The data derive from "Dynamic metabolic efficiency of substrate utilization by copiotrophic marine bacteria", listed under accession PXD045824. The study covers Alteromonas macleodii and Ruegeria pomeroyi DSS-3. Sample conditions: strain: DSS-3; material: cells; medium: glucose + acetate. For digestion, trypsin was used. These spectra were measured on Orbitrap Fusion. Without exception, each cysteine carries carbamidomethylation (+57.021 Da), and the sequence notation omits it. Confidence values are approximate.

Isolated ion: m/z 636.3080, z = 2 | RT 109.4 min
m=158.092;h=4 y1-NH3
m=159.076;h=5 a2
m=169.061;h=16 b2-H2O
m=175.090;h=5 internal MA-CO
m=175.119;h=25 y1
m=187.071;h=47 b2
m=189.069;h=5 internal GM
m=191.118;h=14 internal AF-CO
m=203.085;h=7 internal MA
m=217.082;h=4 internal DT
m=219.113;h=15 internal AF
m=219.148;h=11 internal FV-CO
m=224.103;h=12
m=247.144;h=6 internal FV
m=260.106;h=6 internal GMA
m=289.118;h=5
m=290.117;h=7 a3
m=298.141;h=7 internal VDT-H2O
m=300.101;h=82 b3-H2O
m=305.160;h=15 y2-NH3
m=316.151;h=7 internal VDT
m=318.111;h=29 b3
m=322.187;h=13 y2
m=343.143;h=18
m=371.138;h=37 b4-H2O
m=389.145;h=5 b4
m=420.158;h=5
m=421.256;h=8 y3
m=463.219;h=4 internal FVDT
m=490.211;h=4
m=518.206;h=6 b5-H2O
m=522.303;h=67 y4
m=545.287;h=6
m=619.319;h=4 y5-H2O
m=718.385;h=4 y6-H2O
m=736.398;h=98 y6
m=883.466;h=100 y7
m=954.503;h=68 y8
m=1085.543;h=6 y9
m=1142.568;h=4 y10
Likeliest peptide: EGMAFVDTVFR 99%
Elemental formula: C57H86N14O17S | Calculated monoisotopic mass: 1270.6016 Da | Bond coverage: 9 of 10 | Source protein: Glutathione reductase (gor, Q5LTT4) | Taxon: Ruegeria pomeroyi | Observed mass: 1270.601 Da